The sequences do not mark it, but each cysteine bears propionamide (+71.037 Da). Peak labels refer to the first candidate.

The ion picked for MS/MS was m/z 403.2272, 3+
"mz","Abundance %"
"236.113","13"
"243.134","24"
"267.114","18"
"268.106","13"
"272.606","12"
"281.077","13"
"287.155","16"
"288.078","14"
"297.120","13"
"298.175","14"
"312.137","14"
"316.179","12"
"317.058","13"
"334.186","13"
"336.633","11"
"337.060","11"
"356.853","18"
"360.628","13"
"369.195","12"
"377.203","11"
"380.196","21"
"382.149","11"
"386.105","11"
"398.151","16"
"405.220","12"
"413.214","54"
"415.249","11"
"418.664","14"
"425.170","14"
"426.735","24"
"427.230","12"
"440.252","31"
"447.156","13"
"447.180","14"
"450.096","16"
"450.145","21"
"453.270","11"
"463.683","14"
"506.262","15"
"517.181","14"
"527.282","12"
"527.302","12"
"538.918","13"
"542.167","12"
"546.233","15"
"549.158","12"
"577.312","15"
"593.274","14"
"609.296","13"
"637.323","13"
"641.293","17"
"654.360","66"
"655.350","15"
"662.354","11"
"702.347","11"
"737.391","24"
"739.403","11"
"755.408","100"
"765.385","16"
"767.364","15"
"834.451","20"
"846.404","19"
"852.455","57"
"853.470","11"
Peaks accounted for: 243.134 [b2]; 369.195 [y6-H2O++]; 380.196 [int. LHE]; 413.214 [y3]; 426.735 [y7++]; 440.252 [int. LPTQ]; 453.270 [b4]; 577.312 [int. PTQLH]; 637.323 [y5-NH3]; 654.360 [y5]; 737.391 [y6-H2O]; 755.408 [y6]; 834.451 [y7-H2O]; 852.455 [y7]
Plausible peptides:
#1 IELPTQLHEK (confident, 99%)
Calculated monoisotopic mass: 1206.6608 Da
Error: -0.9 ppm
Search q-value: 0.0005
Stretches of unproven order: I1-E2, Q6-L7, H8-K10

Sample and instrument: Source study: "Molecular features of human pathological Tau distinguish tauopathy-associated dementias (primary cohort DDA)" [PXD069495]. This sample is of Homo sapiens origin. The sample: material: cerebral cortex; clinical group: Alzheimer disease; extract: sarkosyl-insoluble fraction. Cleavage enzyme: trypsin. Instrument of acquisition: timsTOF Pro.